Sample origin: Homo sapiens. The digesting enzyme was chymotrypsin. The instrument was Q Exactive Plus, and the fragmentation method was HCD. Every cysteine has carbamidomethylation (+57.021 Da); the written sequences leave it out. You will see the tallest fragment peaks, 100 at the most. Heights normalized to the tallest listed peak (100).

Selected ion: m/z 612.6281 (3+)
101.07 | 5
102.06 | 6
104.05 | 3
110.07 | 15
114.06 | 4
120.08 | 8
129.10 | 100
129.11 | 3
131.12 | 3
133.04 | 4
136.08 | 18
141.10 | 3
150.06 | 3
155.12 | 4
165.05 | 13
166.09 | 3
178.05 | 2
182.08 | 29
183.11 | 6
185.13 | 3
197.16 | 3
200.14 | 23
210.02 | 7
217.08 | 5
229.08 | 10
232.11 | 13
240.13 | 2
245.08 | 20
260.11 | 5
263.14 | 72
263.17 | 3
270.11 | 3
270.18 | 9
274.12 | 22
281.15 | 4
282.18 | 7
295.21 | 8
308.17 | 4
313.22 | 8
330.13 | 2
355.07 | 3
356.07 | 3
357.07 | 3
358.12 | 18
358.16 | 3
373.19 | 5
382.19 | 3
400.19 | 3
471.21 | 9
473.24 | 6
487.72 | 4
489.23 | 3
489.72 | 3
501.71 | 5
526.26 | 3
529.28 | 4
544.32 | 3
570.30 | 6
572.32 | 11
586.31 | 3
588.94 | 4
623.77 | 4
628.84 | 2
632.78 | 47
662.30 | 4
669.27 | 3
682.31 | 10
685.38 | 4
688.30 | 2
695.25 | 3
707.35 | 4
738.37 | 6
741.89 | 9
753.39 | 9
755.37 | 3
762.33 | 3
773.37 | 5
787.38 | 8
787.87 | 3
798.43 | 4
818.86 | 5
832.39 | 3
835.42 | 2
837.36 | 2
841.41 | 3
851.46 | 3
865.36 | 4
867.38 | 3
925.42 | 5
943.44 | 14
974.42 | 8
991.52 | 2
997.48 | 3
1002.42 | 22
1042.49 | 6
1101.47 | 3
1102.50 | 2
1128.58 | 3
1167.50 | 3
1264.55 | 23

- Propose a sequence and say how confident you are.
  AKLCVPGDQCHGLHPF (near certain)

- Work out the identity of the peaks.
  imm. Q 101.07
imm. H 110.07
imm. F 120.08
imm. C(cam) 133.04
y1 166.09
b2-NH3 183.11
b2 200.14
y2 263.14
internal-PGD 270.11
b3-H2O 295.21
internal-HGL 308.17
b3 313.22
internal-LCV 373.19
y3-H2O 382.19
y3 400.19
y8-NH3^2+ 489.72
a5 544.32
y5 570.30
b5 572.32
y15^3+ 588.94
y11-H2O^2+ 623.77
y11^2+ 632.78
b12^2+ 662.30
y12^2+ 682.31
internal-PGDQCH 695.25
y6 707.35
y13^2+ 762.33
b14^2+ 787.38
y14^2+ 818.86
b8 841.41
y7 867.38
y10 1167.50
y11 1264.55